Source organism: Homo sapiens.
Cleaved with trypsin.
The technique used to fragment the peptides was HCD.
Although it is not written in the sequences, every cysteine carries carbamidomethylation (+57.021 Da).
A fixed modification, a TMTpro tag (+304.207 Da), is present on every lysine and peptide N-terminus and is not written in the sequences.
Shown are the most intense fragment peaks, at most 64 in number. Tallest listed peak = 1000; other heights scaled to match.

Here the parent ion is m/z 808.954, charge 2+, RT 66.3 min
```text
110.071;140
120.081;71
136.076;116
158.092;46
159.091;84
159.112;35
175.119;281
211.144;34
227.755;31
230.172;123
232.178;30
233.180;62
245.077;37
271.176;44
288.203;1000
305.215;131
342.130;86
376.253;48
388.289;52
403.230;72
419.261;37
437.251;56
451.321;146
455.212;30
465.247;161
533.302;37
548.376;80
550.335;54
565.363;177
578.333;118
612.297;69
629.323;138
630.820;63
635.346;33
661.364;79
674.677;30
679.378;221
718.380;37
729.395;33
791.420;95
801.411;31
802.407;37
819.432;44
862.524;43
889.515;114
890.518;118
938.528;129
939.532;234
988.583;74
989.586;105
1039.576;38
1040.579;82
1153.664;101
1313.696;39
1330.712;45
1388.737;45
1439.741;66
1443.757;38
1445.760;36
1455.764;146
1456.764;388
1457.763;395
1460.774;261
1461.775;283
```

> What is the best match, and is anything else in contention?
1) CLTPLVPEDLR, probability 0.99

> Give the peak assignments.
{"175.119": "y1 +R", "288.203": "y2 +L", "403.230": "y3 +D", "629.323": "y5 +PE", "938.528": "y8 +PLV", "1039.576": "y9 +T", "465.247": "b1 +C", "578.333": "b2 +L", "679.378": "b3 +T", "889.515": "b5 +PL", "988.583": "b6 +V", "158.092": "y1-NH3", "271.176": "y2-NH3", "612.297": "y5-NH3", "661.364": "b3-H2O", "437.251": "a1", "550.335": "a2", "342.130": "int PED", "455.212": "int PEDL", "305.215": "whole tag", "890.518": "b5 M+1"}

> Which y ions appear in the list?
y1, y2, y3, y5, y8 and y9.

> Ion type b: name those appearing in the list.
b1, b2, b3, b5 and b6.

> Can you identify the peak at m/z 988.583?
The annotation at m/z 988.583 is b6, which stands for the first 6 residues (CLTPLV), charge 1+.